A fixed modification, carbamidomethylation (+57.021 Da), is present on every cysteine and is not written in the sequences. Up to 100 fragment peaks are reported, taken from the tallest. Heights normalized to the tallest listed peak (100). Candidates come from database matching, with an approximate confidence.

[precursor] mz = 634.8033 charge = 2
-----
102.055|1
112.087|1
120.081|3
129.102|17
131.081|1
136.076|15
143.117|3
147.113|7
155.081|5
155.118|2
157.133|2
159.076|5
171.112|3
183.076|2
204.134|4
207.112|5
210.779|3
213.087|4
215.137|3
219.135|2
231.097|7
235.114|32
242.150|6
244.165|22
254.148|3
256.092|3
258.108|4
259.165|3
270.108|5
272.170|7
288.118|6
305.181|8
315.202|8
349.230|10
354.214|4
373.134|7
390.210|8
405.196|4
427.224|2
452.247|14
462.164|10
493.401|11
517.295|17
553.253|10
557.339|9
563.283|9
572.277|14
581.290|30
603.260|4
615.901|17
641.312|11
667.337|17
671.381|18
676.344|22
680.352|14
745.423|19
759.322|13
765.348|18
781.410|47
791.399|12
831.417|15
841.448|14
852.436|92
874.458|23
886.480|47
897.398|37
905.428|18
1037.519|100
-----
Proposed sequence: GETEATVEFTGK
Estimated confidence: firm
PTMs: none; Elemental formula: C54H85N13O22; Mass error: -0.9 ppm; Matched intensity: 28%; Backbone bonds with an ion: 9 of 11; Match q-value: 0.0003; Stretches of unproven order: G1-T3
Fragment ions:
mz,ion
147.113,y1
204.134,y2
305.181,y3
452.247,y4
581.290,y5
680.352,y6
781.410,y7
852.436,y8
288.118,b3
129.102,y1-H2O
563.283,y5-H2O
270.108,b3-H2O
159.076,a2
102.055,Imm-E
120.081,Imm-F

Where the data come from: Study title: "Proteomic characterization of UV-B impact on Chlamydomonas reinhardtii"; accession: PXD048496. This sample is of Chlamydomonas reinhardtii origin. Conditions of this sample: material: cells, membrane-enriched pellet; treatment: control (UV-B blocked); time: 16 h; medium: High Salt Medium. The peptides come from proteins digested with trypsin. Spectra from Q Exactive HF.